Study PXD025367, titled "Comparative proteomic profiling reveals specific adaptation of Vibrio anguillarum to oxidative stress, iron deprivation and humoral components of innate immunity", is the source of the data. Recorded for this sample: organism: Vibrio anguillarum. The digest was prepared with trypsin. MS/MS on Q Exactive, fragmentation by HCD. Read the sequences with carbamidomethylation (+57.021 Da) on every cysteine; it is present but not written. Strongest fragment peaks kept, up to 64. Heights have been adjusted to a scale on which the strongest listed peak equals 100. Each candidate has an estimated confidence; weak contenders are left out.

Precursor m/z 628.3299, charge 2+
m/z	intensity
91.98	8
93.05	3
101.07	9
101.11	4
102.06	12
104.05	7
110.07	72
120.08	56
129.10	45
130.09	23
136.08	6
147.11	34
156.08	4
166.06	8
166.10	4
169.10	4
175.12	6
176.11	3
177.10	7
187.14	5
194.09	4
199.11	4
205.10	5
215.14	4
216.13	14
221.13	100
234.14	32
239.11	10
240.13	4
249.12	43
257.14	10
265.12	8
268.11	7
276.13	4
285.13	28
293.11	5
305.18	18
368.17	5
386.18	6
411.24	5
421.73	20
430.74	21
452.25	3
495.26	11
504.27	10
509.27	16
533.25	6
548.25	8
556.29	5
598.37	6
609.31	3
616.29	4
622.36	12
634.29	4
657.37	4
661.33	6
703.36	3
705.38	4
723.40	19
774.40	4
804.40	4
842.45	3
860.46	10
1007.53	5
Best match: TFFHTLGFASK
Conf.: uncertain, 50%
Lower-ranked matches: TFFHTIGFASK (uncertain, 50%)
Neutral mass: 1254.645 Da
Fragment ions (top candidate): immonium K 101.11, immonium H 110.07, immonium F 120.08, y_1-H2O 129.10, y_1-NH3 130.09, y_1 147.11, internal GF-CO 177.10, internal TL-CO 187.14, internal GF 205.10, internal TL 215.14, y_2-H2O 216.13, a_2 221.13, y_2 234.14, internal HT 239.11, b_2 249.12, internal FH-CO 257.14, internal GFA 276.13, internal FH 285.13, y_3 305.18, internal FHT-H2O 368.17, internal FHT 386.18, y_8-H2O²⁺ 421.73, y_8²⁺ 430.74, y_4 452.25, y_9-H2O²⁺ 495.26, y_9²⁺ 504.27, y_5 509.27, b_4 533.25, b_5-H2O 616.29, y_6 622.36, b_5 634.29, y_7 723.40, b_7 804.40, y_8-H2O 842.45, y_8 860.46, y_9 1007.53